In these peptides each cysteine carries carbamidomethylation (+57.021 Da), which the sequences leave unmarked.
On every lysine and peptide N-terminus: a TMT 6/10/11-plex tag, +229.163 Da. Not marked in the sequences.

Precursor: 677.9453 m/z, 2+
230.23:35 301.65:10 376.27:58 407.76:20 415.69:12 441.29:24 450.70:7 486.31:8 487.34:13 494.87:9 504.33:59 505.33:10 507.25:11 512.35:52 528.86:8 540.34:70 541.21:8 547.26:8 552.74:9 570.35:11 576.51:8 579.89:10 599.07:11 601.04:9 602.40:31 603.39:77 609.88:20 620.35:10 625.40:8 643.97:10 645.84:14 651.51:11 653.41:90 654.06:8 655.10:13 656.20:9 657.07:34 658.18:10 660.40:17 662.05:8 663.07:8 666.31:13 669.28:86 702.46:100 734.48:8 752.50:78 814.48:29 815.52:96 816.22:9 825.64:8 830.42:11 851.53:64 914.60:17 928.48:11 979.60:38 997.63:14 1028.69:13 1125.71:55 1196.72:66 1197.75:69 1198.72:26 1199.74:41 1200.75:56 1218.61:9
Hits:
#1 PNVIVVQK (confident, 99%)
Formula: C57[13C]8H113N13[15N]2O15
Monoisotopic mass: 1353.8750 Da
Backbone bonds with an ion: 7 of 7
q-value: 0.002
Protein's organism: Homo sapiens
Assignments: 376.27 (y1); 441.29 (b2); 486.31 (y2-H2O); 487.34 (y2-NH3); 504.33 (y2); 505.33 (y2 M+1); 512.35 (a3); 540.34 (b3); 541.21 (b3 M+1); 603.39 (y3); 625.40 (a4); 653.41 (b4); 669.28 (p-H2O²⁺); 702.46 (y4); 734.48 (b5-H2O); 752.50 (b5); 815.52 (y5); 851.53 (b6); 914.60 (y6); 979.60 (b7); 1028.69 (y7)

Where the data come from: The specimen is from Homo sapiens. Digestion was done with trypsin. The instrument in this experiment was Orbitrap Fusion Lumos; ions were fragmented by CID. Expect fragment mass errors of up to 0.5 m/z.